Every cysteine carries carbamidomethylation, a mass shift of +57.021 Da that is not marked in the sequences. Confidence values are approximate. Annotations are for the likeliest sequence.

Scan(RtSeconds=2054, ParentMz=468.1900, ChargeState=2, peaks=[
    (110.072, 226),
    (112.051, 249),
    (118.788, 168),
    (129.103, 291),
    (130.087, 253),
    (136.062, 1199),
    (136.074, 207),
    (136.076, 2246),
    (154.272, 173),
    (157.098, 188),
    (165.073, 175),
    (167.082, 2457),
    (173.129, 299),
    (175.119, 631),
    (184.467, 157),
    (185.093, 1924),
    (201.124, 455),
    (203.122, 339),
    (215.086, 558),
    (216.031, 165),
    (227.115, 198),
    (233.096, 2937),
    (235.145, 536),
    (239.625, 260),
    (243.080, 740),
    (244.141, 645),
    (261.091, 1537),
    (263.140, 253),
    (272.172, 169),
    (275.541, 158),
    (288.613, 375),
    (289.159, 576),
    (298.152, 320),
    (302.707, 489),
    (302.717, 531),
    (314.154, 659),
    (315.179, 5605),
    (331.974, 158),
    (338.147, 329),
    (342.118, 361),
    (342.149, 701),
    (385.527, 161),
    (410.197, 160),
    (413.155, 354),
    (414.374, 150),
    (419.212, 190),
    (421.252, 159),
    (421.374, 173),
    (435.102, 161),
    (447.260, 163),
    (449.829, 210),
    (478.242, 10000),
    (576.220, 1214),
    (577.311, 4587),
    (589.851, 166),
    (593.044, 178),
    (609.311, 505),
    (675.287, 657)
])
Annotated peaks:
m/z 175.119: y1
m/z 342.118: y2
m/z 413.155: y3
m/z 576.220: y4
m/z 288.613: y4^2
m/z 675.287: y5
m/z 338.147: y5^2
m/z 261.091: b2
m/z 244.141: y2-98
m/z 315.179: y3-98
m/z 478.242: y4-98
m/z 239.625: y4-98^2
m/z 577.311: y5-98
m/z 289.159: y5-98^2
m/z 243.080: b2-18
m/z 342.149: b3-18
m/z 233.096: a2
m/z 235.145: int. VY-28
m/z 263.140: int. VY
m/z 136.076: immonium Y
Possible peptides: {"EMVYAS[+79.9663]R": "very high"}
Elemental formula: C36H59N10O15PS
Theoretical neutral mass: 934.3620 Da
Mass error: +3.7 ppm
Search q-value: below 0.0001
Taxon: Homo sapiens
Neutral mass: 934.365 Da
Order not shown by the fragments: E1-M2

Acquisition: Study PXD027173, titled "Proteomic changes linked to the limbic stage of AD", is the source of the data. The biological source of the sample is Homo sapiens. Conditions of this sample: material: brain tissue, perirhinal cortex; clinical group: Alzheimer's disease (Braak stage III-IV); extract: Fe(III)-IMAC phosphopeptide enrichment. The protein sample was treated with trypsin for digestion. Peptides were fragmented with HCD and the spectra were recorded on Q Exactive HF.